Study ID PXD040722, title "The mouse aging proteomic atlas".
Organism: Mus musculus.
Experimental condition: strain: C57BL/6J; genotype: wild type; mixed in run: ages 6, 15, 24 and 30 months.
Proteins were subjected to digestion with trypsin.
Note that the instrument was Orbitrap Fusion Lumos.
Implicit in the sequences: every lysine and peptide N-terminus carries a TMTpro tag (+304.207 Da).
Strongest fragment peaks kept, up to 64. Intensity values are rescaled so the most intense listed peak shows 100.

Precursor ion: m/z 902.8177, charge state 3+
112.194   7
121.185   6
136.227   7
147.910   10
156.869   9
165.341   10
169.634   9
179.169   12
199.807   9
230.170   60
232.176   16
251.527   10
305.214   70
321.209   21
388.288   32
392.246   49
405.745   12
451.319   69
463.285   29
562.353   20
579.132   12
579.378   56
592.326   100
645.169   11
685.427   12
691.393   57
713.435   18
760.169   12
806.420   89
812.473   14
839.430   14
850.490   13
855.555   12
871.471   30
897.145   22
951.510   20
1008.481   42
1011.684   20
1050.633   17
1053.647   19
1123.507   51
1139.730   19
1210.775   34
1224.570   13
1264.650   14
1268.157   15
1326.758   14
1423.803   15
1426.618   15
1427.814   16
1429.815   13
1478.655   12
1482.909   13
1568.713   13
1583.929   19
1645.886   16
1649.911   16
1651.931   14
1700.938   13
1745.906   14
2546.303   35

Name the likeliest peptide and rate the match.
1. SAEVDSDDTGGSAAQKQK 99%

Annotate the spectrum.
592.326: b3, 806.420: b5, 305.214: intact tag, 451.319: y1, 691.393: b4, 579.378: y2, 1123.507: b8, 392.246: b1, 1008.481: b7, 1210.775: y5, 463.285: b2, 897.145: parent-NH3(3+), 562.353: y2-NH3, 1011.684: y3, 1583.929: y10, 1139.730: y4, 713.435: y8(2+), 1478.655: b13-H2O

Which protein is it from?
Kinesin-1 heavy chain (Kif5b, Q61768), residues 814 to 831.

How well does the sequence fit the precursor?
The theoretical m/z is 902.8169, which gives an error of +0.9 ppm.

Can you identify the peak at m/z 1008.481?
m/z 1008.481, ion b7, the first 7 residues (SAEVDSD), charge 1+.

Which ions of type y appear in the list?
y1, y2, y3, y4, y5, y8 and y10.